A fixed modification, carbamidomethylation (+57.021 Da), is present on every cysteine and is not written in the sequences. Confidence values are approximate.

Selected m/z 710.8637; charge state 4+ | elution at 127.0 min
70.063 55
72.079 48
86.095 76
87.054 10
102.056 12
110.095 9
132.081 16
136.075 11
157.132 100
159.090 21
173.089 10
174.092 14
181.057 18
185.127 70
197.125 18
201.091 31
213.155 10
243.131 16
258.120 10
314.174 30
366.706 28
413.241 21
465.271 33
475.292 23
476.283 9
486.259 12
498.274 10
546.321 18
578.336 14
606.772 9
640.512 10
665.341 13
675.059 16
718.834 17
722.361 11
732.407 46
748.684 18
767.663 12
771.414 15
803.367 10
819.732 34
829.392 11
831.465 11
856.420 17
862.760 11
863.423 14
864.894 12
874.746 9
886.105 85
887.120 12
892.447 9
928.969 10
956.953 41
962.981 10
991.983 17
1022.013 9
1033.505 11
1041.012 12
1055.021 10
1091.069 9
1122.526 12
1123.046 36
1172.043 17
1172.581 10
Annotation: y5 (475.292), y6 (546.321), y7 (732.407), y7++ (366.706), y8 (831.465), y20++ (1122.526), b2 (185.127), y4-NH3++ (173.089), a2 (157.132), immonium P (70.063), immonium V (72.079), immonium L/I (86.095), immonium N (87.054), immonium Y (136.075), immonium W (159.090)
Candidate: AIAELVSDWTNVVLAYEPVWAIGTGK and a potassium ion in place of a proton (+37.956 Da), position not fixed by the fragments
Probability correct: 0.40
Observed mass: 2839.426 Da

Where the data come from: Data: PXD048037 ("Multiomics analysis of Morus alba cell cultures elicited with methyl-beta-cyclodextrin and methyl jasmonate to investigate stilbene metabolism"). The material is from Morus alba. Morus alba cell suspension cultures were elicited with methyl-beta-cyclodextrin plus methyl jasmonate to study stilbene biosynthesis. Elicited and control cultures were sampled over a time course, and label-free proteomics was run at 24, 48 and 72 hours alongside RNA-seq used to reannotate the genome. The sample: material: suspension culture cells; extract: total protein, phenol extraction, tryptic digest; time: 72 h. Protein cleavage by trypsin. Spectra were acquired by CID fragmentation; the instrument was 6550 iFunnel Q-TOF LC/MS.